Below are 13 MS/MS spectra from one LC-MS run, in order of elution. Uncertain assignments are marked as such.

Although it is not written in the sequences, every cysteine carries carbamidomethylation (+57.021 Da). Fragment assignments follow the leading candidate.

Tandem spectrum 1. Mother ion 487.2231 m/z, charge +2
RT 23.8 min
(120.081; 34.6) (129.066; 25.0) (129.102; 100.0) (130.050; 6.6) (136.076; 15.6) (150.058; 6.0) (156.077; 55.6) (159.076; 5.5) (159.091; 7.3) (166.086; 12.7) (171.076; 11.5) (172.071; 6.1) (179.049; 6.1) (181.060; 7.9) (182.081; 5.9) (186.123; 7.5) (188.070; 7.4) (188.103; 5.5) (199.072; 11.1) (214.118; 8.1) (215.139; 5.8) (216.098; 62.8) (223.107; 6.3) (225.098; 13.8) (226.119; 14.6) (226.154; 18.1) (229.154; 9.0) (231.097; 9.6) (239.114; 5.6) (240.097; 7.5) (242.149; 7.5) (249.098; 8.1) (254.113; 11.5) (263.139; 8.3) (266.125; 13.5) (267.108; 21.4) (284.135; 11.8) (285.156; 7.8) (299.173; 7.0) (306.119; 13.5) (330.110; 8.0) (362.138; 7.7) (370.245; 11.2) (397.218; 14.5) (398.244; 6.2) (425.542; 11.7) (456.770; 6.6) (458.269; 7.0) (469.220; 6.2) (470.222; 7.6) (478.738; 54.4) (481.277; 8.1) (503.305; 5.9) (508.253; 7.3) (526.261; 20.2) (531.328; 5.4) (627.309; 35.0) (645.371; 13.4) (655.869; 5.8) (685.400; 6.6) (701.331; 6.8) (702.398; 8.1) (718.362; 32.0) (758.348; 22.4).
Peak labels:
- y1+, 156.077
- a2+, 188.103
- b2-NH3+, 199.072
- b2+, 216.098
- y2-H2O+, 266.125
- y2-NH3+, 267.108
- y2+, 284.135
- b3-NH3+, 330.110
- int(MTE), 362.138
- y3+, 397.218
- y4-H2O+, 508.253
- y4+, 526.261
- y5+, 627.309
- y6+, 758.348
Best candidate: TNMTEIQH 0.99

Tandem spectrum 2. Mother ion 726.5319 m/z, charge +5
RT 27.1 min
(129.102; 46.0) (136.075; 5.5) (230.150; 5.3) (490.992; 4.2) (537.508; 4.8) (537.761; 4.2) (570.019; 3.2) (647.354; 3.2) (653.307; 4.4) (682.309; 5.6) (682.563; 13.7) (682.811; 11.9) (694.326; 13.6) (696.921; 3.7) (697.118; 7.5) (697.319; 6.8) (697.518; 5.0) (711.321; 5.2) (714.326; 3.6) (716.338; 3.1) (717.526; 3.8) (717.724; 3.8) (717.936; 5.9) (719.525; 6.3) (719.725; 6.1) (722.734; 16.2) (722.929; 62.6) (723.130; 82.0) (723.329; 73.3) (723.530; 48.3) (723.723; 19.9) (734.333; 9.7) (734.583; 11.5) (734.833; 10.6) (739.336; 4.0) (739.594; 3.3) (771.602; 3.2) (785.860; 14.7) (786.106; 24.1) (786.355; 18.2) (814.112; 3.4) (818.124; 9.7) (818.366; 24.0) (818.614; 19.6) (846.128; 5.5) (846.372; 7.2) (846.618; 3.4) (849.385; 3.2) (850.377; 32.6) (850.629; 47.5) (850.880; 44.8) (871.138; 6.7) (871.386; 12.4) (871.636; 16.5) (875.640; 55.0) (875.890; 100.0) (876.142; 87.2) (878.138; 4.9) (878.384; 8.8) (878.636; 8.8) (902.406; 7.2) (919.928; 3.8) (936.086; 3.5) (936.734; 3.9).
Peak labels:
- imm(Y), 136.075
- b2+, 230.150
- y8+, 694.326
- y22+++, 716.338
- precursor-H2O^5, 722.734
- precursor-NH3^5, 722.929
- precursor-NH3^5 isotope, 723.130
- precursor-NH3^5 2nd isotope, 723.329
- precursor-NH3^5 3rd isotope, 723.530
- b8+, 902.406
Best candidate: KTEEGEIDYSAEEGENRREATPRGGGDGGGGGRSF picked at isotope +1 0.60

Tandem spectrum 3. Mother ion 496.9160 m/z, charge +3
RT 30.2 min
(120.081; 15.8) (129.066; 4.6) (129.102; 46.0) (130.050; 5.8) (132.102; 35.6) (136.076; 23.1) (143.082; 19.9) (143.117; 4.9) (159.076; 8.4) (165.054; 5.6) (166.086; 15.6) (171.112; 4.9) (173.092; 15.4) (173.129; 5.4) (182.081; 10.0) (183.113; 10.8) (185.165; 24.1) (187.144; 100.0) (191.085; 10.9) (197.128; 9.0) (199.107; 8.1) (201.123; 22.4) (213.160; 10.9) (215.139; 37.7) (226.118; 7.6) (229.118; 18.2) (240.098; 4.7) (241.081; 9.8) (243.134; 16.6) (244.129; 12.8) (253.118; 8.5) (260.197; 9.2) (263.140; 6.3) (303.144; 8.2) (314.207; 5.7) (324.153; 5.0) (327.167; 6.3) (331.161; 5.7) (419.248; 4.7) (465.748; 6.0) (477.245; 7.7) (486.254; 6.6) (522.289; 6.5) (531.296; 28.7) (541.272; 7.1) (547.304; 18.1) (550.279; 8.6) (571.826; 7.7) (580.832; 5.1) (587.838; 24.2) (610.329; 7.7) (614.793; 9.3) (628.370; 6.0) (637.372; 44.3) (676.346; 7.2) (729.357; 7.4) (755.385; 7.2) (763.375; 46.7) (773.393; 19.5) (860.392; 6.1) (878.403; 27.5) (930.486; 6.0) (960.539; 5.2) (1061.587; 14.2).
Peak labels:
- y1+, 132.102
- imm(Y), 136.076
- b2-NH3+, 183.113
- y2-H2O+, 243.134
- b9-H2O++, 477.245
- b9++, 486.254
- b10-H2O++, 541.272
- b10++, 550.279
- b6+, 610.329
- b11++, 614.793
- b7-H2O+, 755.385
- b7+, 773.393
Best candidate: AKHSSVYPTQEEL 0.99

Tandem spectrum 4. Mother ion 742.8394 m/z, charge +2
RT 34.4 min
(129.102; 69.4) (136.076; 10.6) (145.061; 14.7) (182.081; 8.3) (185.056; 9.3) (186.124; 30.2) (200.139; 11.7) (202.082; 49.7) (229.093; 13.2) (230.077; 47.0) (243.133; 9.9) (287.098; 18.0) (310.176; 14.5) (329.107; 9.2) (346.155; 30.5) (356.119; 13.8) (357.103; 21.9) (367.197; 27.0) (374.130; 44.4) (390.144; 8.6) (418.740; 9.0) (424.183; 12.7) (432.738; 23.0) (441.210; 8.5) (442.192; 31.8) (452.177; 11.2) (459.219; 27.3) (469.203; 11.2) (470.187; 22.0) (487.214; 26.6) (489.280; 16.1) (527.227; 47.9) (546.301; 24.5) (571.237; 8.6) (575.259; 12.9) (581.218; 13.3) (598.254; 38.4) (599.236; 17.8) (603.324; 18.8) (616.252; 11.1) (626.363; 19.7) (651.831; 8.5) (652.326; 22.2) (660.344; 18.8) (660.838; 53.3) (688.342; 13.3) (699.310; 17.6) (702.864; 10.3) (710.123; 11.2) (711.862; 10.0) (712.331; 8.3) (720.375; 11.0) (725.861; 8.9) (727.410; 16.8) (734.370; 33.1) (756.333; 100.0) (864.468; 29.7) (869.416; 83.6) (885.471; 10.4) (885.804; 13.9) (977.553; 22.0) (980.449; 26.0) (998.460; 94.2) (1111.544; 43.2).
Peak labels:
- imm(Y), 136.076
- b2+, 145.061
- y1+, 182.081
- int(GK), 186.124
- int(N[+0.9840]N-CO), 202.082
- int(N[+0.9840]N), 230.077
- int(IE), 243.133
- int(GN[+0.9840]N), 287.098
- y2+, 310.176
- int(CGK), 346.155
- b4-H2O+, 356.119
- b4-NH3+, 357.103
- y3+, 367.197
- b4+, 374.130
- int(GTAC), 390.144
- a5+, 459.219
- b5-H2O+, 469.203
- b5-NH3+, 470.187
- b5+, 487.214
- y4+, 527.227
- b6-NH3+, 599.236
- b6+, 616.252
- y6+, 699.310
- y7+, 756.333
- y8+, 869.416
- y9-H2O+, 980.449
- y9+, 998.460
- y10+, 1111.544
Best candidate: SGN[+0.9840]NIELGTACGKY 0.75 or SGNN[+0.9840]IELGTACGKY 0.25

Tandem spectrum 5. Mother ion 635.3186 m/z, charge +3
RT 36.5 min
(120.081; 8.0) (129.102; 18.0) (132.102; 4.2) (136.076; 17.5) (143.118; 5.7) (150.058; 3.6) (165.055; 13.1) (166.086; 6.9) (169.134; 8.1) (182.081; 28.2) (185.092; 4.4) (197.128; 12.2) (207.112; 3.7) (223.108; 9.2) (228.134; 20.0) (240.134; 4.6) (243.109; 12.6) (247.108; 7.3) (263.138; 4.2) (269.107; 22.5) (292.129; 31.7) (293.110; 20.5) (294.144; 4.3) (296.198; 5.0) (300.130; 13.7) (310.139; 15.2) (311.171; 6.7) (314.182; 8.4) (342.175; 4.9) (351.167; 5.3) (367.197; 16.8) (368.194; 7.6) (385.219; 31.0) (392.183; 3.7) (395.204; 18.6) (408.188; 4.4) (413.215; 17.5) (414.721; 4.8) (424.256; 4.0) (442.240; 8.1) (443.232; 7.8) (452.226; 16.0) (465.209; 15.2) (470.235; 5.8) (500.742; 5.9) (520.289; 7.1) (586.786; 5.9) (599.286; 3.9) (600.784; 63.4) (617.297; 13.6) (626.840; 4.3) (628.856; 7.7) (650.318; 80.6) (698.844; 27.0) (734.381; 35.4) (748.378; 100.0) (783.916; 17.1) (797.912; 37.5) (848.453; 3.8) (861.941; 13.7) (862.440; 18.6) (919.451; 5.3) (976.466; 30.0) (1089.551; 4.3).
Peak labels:
- imm(Y), 136.076
- int(VP-CO), 169.134
- y1+, 182.081
- int(VP), 197.128
- int(VQ), 228.134
- y2-H2O+, 292.129
- y2-NH3+, 293.110
- int(VPV), 296.198
- y2+, 310.139
- y3-NH3+, 392.183
- int(PVVQ), 424.256
- b9++, 500.742
- b11++, 600.784
- b12++, 650.318
- b13++, 698.844
- b14++, 748.378
- b15++, 797.912
- b16++, 861.941
- b16++ isotope, 862.440
Best candidate: SRREAAEAEAEVPVVQY 0.90

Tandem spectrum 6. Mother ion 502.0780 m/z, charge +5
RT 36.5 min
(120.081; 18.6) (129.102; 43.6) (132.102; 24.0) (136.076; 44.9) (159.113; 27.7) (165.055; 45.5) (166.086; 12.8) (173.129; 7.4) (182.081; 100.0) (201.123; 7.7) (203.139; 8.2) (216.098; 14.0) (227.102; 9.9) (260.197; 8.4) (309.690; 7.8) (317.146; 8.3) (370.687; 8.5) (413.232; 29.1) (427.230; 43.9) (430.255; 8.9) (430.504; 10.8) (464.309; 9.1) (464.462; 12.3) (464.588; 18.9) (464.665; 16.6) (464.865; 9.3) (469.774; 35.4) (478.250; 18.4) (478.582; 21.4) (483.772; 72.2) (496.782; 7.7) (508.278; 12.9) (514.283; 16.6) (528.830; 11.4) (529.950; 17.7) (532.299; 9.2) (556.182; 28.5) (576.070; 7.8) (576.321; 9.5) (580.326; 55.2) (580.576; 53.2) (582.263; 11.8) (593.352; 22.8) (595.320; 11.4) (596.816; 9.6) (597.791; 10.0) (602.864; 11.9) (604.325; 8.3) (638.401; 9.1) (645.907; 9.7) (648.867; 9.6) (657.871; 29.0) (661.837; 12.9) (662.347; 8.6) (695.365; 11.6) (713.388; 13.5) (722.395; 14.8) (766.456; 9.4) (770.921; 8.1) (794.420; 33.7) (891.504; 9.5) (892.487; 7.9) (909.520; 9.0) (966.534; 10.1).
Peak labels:
- y1-H2O+, 129.102
- b2-NH3+, 227.102
- y2+, 260.197
- b6++, 370.687
- b7++, 427.230
- y8++, 464.309
- b8++, 483.772
- y13+++, 514.283
- y9++, 528.830
- b9++, 532.299
- y10++, 593.352
- b10++, 596.816
- y11-H2O++, 648.867
- y11++, 657.871
- y12-H2O++, 713.388
- y12++, 722.395
- y13++, 770.921
- b8+, 966.534
Best candidate: DKRENPLLPEEEEQRAIAKIK 0.90

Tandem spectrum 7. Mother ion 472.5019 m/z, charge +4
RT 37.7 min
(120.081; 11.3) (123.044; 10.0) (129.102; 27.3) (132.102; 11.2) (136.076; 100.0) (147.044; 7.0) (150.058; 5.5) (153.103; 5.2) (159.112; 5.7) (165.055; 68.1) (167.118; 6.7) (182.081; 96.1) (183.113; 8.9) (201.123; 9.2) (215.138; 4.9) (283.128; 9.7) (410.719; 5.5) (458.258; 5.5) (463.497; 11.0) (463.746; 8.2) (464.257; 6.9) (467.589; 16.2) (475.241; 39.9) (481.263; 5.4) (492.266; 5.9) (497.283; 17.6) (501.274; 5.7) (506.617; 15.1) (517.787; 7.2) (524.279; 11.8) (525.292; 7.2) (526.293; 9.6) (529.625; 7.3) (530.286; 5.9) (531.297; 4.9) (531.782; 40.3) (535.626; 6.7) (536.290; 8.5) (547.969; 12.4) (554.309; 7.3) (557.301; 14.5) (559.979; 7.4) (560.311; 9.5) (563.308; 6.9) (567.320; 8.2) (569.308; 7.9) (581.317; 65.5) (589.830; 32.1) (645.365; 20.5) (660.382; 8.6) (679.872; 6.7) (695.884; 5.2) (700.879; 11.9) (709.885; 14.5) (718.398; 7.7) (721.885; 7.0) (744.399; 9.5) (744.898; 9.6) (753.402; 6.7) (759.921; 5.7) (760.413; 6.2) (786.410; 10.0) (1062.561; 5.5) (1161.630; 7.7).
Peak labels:
- imm(Y), 136.076
- y1+, 182.081
- y2+, 283.128
- b6++, 410.719
- b7++, 475.241
- b12+++, 506.617
- b8++, 531.782
- b13+++, 535.626
- b14+++, 569.308
- b9++, 581.317
- b10++, 645.365
- b11-H2O++, 700.879
- b11++, 709.885
- b8+, 1062.561
- b9+, 1161.630
Best candidate: SQKR[+28.0313]YEEIVKEVSTY 0.65 or SQK[+28.0313]RYEEIVKEVSTY 0.20

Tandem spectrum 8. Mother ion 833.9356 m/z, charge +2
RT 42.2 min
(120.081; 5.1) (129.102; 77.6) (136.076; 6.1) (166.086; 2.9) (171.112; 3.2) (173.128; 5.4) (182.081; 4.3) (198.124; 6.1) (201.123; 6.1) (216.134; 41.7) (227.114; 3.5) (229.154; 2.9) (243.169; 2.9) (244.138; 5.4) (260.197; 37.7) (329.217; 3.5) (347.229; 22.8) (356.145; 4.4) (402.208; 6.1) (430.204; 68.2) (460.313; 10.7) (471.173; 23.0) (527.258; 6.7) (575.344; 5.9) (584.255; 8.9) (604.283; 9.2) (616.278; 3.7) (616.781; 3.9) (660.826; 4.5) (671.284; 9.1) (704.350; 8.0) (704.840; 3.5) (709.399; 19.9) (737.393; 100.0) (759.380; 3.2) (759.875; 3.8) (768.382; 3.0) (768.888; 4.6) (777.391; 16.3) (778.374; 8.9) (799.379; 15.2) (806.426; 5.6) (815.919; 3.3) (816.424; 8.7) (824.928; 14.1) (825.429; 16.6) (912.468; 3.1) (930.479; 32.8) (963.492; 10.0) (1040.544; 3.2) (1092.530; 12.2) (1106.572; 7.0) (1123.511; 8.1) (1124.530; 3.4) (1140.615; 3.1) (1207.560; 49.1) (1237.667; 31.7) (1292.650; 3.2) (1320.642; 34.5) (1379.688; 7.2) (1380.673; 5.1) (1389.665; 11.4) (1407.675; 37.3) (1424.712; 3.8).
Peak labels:
- int(LS-CO), 173.128
- int(SK-H2O), 198.124
- int(LS), 201.123
- int(SK), 216.134
- b2-NH3+, 227.114
- y2-NH3+, 243.169
- b2+, 244.138
- y2+, 260.197
- y3-H2O+, 329.217
- y3+, 347.229
- int(PEE), 356.145
- a4+, 402.208
- b4+, 430.204
- y4+, 460.313
- int(PEED), 471.173
- b5+, 527.258
- y5+, 575.344
- int(PEEDL), 584.255
- b11++, 604.283
- b12++, 660.826
- int(PEEDLS), 671.284
- a7+, 709.399
- b7+, 737.393
- b14-H2O++, 759.380
- b14-NH3++, 759.875
- b14++, 768.382
- b14++ isotope, 768.888
- precursor-H2O++, 824.928
- precursor-NH3++, 825.429
- y8-H2O+, 912.468
- y8+, 930.479
- b9+, 963.492
- b10+, 1092.530
- y10+, 1140.615
- b11+, 1207.560
- y11+, 1237.667
- a12+, 1292.650
- b12+, 1320.642
- a13+, 1379.688
- b13-H2O+, 1389.665
- b13+, 1407.675
Best candidate: SRGEPPLPEEDLSKL 0.99

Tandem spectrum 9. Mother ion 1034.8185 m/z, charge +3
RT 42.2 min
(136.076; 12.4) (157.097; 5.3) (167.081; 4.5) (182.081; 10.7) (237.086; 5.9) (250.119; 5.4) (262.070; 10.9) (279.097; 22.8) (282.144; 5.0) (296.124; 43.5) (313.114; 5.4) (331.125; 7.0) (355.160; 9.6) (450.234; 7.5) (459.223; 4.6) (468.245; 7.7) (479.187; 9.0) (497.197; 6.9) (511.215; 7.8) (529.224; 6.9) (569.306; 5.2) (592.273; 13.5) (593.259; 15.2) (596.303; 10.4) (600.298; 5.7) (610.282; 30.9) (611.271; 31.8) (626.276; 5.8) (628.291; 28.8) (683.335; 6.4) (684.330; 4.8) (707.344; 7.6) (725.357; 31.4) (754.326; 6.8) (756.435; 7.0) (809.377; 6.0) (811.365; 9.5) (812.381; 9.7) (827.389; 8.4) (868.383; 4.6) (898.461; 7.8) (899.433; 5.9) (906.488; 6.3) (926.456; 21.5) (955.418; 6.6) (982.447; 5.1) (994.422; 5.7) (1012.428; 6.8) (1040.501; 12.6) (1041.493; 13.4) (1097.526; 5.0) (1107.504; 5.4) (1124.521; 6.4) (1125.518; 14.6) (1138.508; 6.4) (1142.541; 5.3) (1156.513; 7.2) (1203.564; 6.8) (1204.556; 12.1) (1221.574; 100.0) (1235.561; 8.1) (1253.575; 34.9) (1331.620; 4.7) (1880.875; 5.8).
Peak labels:
- imm(Y), 136.076
- int(VG), 157.097
- y1+, 182.081
- y2-NH3+, 279.097
- int(PPS), 282.144
- y2+, 296.124
- b3-H2O+, 313.114
- b3+, 331.125
- int(PEQ), 355.160
- int(LPEQ), 468.245
- b5-H2O+, 497.197
- int(PEQSS), 529.224
- a6+, 600.298
- b6-H2O+, 610.282
- b6-NH3+, 611.271
- y6+, 626.276
- b6+, 628.291
- b7-H2O+, 707.344
- y8+, 754.326
- b9+, 982.447
- y12-NH3+, 1107.504
- y12+, 1124.521
- y12+ isotope, 1125.518
- b11-H2O+, 1138.508
- b11+, 1156.513
- y13-H2O+, 1203.564
- y13-NH3+, 1204.556
- y13+, 1221.574
- b12-H2O+, 1235.561
- b12+, 1253.575
- y14-H2O+, 1331.620
- b20+, 1880.875
Best candidate: ENSPSLPEQSSPGGAGSGIQPPSSVGASSGVNY picked at isotope +1 0.90

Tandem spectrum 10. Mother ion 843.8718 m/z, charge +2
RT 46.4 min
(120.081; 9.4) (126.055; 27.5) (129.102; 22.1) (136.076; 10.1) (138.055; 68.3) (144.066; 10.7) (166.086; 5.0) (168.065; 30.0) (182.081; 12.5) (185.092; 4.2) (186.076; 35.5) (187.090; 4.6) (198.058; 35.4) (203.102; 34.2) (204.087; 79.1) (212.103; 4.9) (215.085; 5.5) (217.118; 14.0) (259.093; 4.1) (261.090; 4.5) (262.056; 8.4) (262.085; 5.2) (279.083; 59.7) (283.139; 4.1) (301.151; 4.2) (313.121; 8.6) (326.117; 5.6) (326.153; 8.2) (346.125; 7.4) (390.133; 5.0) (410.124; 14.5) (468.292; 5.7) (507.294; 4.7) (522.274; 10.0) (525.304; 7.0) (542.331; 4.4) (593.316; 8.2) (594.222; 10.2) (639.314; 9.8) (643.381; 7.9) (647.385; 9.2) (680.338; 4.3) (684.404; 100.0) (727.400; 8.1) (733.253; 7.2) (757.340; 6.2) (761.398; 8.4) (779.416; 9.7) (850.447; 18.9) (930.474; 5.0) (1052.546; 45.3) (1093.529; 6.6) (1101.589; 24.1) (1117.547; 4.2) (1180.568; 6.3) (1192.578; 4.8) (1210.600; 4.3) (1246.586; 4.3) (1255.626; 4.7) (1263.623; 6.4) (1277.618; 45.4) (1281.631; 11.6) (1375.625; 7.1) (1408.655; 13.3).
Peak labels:
- imm(Y), 136.076
- b2-CH4SO+, 215.085
- y2+, 217.118
- b2+, 279.083
- b3-CH4SO+, 346.125
- b3+, 410.124
- int(PRIT), 468.292
- int(PSYMD), 594.222
- y11++, 639.314
- y6+, 684.404
- y8+, 930.474
- y9+, 1093.529
- y10+, 1180.568
- y11+, 1277.618
- y12+, 1408.655
Best candidate: MM[+15.9949]MPSYMDPRITPT 0.70 or M[+15.9949]MMPSYMDPRITPT 0.25

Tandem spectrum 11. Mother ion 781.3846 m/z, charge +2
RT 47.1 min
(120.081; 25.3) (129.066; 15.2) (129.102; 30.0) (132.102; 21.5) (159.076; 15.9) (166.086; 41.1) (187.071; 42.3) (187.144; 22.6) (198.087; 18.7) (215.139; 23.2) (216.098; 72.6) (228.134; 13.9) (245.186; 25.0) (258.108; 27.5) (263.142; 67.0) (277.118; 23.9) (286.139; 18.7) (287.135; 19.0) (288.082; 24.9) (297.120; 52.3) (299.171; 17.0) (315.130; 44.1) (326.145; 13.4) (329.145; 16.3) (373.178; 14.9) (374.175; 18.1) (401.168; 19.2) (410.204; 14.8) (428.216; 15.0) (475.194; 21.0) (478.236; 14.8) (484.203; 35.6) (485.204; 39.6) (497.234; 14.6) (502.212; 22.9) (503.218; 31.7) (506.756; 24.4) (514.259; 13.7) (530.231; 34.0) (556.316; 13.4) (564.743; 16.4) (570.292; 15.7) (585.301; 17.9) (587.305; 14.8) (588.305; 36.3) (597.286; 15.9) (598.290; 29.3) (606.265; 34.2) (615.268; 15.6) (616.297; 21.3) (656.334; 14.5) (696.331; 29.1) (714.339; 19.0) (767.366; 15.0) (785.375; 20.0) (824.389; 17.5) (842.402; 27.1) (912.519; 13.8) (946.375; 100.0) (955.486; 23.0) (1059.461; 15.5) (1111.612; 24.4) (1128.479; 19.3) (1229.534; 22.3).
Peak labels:
- y1+, 132.102
- a2+, 159.076
- b2+, 187.071
- int(GAS-H2O), 198.087
- int(GAS), 216.098
- int(GLG), 228.134
- y2+, 263.142
- a3+, 287.135
- b3-H2O+, 297.120
- int(GQL), 299.171
- b3+, 315.130
- y3-NH3+, 374.175
- b4-H2O+, 410.204
- b4+, 428.216
- y4+, 478.236
- b5-H2O+, 497.234
- b7-H2O+, 696.331
- b7+, 714.339
- b8-H2O+, 767.366
- b8+, 785.375
- b9-H2O+, 824.389
- b9+, 842.402
- b10+, 955.486
Best candidate: EGQLSQAAGLGASQML picked at isotope +1 0.85

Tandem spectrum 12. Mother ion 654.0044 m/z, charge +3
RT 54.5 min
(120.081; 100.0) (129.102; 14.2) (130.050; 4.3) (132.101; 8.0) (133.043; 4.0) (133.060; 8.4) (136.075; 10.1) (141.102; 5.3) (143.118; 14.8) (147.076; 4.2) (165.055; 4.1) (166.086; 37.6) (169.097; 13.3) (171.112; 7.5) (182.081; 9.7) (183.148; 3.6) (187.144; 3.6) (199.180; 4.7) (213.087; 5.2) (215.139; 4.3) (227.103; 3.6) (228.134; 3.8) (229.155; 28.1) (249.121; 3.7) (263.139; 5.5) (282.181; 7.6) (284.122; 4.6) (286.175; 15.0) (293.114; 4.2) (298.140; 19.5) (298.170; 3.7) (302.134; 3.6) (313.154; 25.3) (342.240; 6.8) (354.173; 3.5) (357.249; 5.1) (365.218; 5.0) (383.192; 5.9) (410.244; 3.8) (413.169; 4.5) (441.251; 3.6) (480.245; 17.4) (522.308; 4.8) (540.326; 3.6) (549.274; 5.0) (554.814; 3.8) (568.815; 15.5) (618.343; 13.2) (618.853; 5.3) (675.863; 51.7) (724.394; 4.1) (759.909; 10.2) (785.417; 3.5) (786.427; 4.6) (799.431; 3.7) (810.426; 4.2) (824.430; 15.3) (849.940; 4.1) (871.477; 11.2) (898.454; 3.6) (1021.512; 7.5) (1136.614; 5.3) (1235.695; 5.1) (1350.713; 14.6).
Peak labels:
- imm(F), 120.081
- int(PA-CO), 141.102
- int(AV-CO), 143.118
- y1+, 166.086
- int(PA), 169.097
- int(AV), 171.112
- int(DP), 213.087
- int(DPA), 284.122
- int(PAE), 298.140
- y2+, 313.154
- int(PPAV), 365.218
- int(PAVD), 383.192
- int(DPAE), 413.169
- int(PPAVD), 480.245
- b10++, 568.815
- b11++, 618.343
- b12++, 675.863
- b13++, 724.394
- b14++, 759.909
- b15++, 824.430
- b7+, 871.477
- b10+, 1136.614
- b11+, 1235.695
- b12+, 1350.713
Best candidate: KIERVNMPPAVDPAEFF 0.99

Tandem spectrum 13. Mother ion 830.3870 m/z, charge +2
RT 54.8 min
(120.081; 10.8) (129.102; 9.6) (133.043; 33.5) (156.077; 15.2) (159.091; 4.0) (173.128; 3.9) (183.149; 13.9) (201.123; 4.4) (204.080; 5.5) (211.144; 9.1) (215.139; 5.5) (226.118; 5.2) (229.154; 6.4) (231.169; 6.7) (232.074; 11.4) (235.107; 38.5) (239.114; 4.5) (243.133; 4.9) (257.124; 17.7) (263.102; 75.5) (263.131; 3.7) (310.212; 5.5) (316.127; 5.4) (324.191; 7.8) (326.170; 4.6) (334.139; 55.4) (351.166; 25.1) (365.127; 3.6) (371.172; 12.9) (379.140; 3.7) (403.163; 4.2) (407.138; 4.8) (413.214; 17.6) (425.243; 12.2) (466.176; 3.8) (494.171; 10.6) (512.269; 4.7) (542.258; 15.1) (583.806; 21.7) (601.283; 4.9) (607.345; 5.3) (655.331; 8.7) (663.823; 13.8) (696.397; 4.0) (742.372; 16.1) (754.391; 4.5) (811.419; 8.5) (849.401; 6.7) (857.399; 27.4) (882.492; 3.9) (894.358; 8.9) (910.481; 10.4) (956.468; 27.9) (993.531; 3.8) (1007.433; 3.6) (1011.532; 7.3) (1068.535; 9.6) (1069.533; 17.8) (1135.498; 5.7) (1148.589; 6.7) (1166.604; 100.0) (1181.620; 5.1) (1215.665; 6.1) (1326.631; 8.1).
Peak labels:
- imm(F), 120.081
- imm(C(cam)), 133.043
- y1+, 156.077
- int(SI-CO), 173.128
- int(PI-CO), 183.149
- int(SI), 201.123
- int(AC-CO), 204.080
- int(PI), 211.144
- int(IE-CO), 215.139
- int(AC), 232.074
- a2+, 235.107
- y2-H2O+, 239.114
- int(IE), 243.133
- y2+, 257.124
- b2+, 263.102
- int(PIV), 310.212
- b3-H2O+, 316.127
- b3+, 334.139
- int(CPI), 371.172
- int(FAC), 379.140
- y4+, 413.214
- a4+, 466.176
- b4+, 494.171
- int(PIVDS), 512.269
- y5+, 542.258
- y11++, 583.806
- y12++, 663.823
- y7+, 742.372
- y8+, 857.399
- y9+, 956.468
- y11-H2O+, 1148.589
- y11+, 1166.604
- y12+, 1326.631
Best candidate: DFACPIVDSIEGVTH 0.99

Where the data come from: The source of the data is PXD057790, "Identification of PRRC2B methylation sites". Sample organism: Homo sapiens. The study asks whether arginines in the RG-rich regions of the human RNA-binding protein PRRC2B are methylated. HA-tagged PRRC2B was immunoprecipitated from transfected HEK 293T cells, digested with chymotrypsin and analysed by LC-MS/MS to map methylated arginines. Sample conditions: strain: HEK 293T; extract: chymotrypsin digest. Digested with chymotrypsin. The spectra come from Q Exactive, and fragmentation was by HCD.